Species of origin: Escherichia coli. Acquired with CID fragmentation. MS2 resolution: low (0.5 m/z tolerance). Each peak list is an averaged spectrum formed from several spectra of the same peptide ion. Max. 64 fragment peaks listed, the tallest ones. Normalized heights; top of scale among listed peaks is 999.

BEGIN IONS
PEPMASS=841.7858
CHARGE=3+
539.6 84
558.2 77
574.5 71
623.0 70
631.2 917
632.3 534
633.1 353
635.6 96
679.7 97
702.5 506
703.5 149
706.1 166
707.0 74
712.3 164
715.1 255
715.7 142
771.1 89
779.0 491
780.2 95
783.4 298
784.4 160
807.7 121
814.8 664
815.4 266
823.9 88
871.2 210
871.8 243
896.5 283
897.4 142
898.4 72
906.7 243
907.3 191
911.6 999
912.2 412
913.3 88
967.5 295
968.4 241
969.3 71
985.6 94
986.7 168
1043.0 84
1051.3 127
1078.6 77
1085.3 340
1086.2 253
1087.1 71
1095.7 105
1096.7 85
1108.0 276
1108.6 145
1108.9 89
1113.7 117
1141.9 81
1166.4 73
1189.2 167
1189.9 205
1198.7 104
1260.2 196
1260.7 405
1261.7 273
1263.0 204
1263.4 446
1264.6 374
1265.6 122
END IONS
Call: KLLPHIPADQFPAQALAC(cam)ELYK
Estimated confidence: 0.99
Modified residues: carbamidomethylation on C18
Formula: C117H183N29O31S
Matched intensity: 56%
From protein: Tryptophanase (tnaA, P0A853)
Stretches of unproven order: K1-L2, P4-I6, P7-D9, L20-K22
Labelled peaks:
y5+: 712.3
y6+: 783.4
y7+: 896.5
y8+: 967.5
y16++: 911.6
y19++: 1085.3
y20++: 1141.9
b6+: 702.5
b9+: 985.6
b10+: 1113.7
b11+: 1260.7
b11++: 631.2
b12++: 679.7
b13++: 715.1
b14++: 779.0
b15++: 814.8
b16++: 871.2
b17++: 906.7
b18++: 986.7
b19++: 1051.3
y9-NH3+: 1078.6
y12++ or b13-H2O++: 706.1
y9+ or b10-H2O+: 1095.7
b21++ or y21-H2O++: 1189.2
b6+ isotope: 703.5
y6+ isotope: 784.4
y7+ isotope: 897.4
b11+ isotope: 1261.7